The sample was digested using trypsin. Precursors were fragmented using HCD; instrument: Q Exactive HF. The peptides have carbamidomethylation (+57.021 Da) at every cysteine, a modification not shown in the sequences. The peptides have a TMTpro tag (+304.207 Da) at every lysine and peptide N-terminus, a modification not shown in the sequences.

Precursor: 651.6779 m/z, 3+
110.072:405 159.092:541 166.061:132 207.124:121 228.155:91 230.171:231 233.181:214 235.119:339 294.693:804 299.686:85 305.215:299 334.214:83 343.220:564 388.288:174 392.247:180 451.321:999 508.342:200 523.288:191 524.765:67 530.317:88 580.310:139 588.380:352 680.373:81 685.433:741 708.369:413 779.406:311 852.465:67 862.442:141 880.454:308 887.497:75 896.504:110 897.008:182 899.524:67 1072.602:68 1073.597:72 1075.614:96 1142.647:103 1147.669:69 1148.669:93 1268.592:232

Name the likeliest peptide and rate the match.
SMGQATWSDPHK, probability 99%

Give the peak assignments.
110.072 [Imm-H], 159.092 [Imm-W], 207.124 [internal PH-28], 235.119 [internal PH], 294.693 [y2^2+], 305.215 [intact tag], 343.220 [y3^2+], 392.247 [b1], 451.321 [y1], 523.288 [b2], 580.310 [b3], 588.380 [y2], 680.373 [a4], 685.433 [y3], 708.369 [b4], 779.406 [b5], 862.442 [b6-18], 880.454 [b6], 887.497 [y5], 1268.592 [b9]

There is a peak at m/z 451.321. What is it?
m/z: 451.321 | Ion: y1 | Description: the last residue (K), charge 1+

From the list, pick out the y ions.
y1, y2, y3 and y5.

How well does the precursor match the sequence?
+2.4 ppm, based on a calculated m/z of 651.6763.

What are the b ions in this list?
b1, b2, b3, b4, b5, b6 and b9.